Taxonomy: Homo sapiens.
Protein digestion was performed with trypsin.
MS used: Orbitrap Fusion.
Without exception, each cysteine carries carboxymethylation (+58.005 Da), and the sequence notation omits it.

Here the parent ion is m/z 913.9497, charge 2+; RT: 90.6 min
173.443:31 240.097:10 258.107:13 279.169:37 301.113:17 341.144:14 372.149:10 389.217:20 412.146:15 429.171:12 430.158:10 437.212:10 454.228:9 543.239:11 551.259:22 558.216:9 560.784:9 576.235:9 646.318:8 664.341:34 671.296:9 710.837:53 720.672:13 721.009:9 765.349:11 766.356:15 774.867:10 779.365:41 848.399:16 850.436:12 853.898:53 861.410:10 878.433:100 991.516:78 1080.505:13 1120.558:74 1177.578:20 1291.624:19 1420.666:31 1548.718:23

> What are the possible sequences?
LGEHNIDVLEGNEQFI
Reliability: high
Next best: none in contention

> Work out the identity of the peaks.
mz,ion
878.433,b8
991.516,b9
1120.558,b10
710.837,b13++
779.365,b7
279.169,y2
664.341,b6
1420.666,b13
1548.718,b14
551.259,b5
389.217,y3-H2O
1177.578,b11
1291.624,b12
301.113,int. EGN
848.399,b15++
766.356,b14-NH3++
258.107,int. EQ
850.436,a8
429.171,int. GNEQ
430.158,int. EGNE
240.097,int. EQ-H2O
774.867,b14++
861.410,b8-NH3
372.149,int. NEQ
437.212,b4
560.784,b10++
646.318,b12++

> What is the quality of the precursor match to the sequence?
Calculation gives m/z 913.9496, hence an error of +0.1 ppm.

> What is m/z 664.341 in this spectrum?
The peak at m/z 664.341 is assigned to b6, which represents the first 6 residues (LGEHNI), charge 1+.

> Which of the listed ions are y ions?
y2.